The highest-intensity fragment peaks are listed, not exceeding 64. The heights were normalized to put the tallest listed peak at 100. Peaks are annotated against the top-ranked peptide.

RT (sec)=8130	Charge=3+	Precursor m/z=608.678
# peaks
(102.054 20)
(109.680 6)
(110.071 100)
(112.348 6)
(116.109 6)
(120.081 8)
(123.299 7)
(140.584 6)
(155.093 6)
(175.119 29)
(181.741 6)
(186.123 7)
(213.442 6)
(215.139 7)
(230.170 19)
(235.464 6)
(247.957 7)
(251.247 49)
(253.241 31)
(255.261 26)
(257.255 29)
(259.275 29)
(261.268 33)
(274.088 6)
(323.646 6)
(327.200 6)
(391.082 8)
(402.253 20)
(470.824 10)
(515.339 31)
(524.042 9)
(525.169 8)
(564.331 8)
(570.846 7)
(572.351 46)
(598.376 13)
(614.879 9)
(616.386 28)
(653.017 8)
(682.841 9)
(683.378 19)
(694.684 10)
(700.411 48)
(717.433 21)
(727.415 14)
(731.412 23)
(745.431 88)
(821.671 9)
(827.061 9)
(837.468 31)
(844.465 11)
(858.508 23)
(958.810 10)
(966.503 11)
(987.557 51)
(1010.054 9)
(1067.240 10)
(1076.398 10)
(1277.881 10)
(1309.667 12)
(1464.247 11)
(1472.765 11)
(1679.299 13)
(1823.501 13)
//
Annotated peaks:
y_1 +R 175.12
y_5 572.35
y_6 +Q 700.41
y_7 +H 837.47
y_8 +E 966.50
y_11 +TEL 1309.67
b_2 +[TMT6plex]-AT 402.25
b_3 +I 515.34
b_4 +T 616.39
b_5 +E 745.43
b_6 +L 858.51
b_7 +E 987.56
b_10++ +HQL 683.38
b_4-H2O 598.38
b_5-H2O 727.42
a_5 717.43
int. TI 215.14
int. LNV 327.20
immonium E 102.05
immonium H 110.07
whole tag 230.17
Peptide: [TMT6plex]-ATITELEHQLNVAR (99%)
Molecular formula: C76[13C]4H135N22[15N]O25
Calculated monoisotopic mass: 1823.0104 Da
Bonds covered: 10 of 13
From protein: Uncharacterized protein (MGAL_10B070553, A0A8B6DFZ1)
Order not fixed by the main ion series: A1-T2, N11-A13

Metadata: Species of origin: Mytilus galloprovincialis. Experimental condition: run type: fraction series; material: gills; mixed conditions: control, solvent control (acetone) and TDCPP 10 µg/L at 7 and 28 days; extract: high pH reversed-phase peptide fraction; fraction: fraction 4. For digestion, trypsin was used. These spectra were measured on LTQ Orbitrap Elite.